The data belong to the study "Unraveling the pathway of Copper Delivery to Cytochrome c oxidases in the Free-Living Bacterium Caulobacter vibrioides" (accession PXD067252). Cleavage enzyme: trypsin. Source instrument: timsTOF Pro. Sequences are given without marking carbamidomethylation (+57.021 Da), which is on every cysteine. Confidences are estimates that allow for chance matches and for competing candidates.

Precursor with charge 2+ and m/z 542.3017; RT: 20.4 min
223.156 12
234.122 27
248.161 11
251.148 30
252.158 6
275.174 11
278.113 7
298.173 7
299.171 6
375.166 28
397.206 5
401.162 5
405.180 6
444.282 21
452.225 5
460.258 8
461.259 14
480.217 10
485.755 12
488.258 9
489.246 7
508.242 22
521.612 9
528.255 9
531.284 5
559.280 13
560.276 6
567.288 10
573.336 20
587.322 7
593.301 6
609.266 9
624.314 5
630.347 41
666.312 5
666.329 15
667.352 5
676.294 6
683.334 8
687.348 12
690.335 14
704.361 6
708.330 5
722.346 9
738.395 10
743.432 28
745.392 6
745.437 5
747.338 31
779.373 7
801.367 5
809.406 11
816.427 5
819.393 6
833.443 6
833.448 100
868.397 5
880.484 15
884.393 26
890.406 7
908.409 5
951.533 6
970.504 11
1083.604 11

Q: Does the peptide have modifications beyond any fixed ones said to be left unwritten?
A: None to report.

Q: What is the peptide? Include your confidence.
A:
- LHPYNIAQK, 99%

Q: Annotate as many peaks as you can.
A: 223.156 a2+ | 251.148 b2+ | 275.174 y2+ | 299.171 internal NIA | 375.166 internal PYN | 485.755 y8++ | 573.336 y5+ | 687.348 internal PYNIAQ | 738.395 b6+ | 816.427 y7-NH3+ | 833.448 y7+ | 970.504 y8+
Likely co-fragmented peptide: M(ox)KEAAEAHLGEPVTK/3 at m/z 542.94, with 248.161 y2+ | 405.180 b3+ | 444.282 y4+ | 630.347 y6+ | 676.294 b6+ | 743.432 y7+ | 880.484 y8+ | 884.393 b8+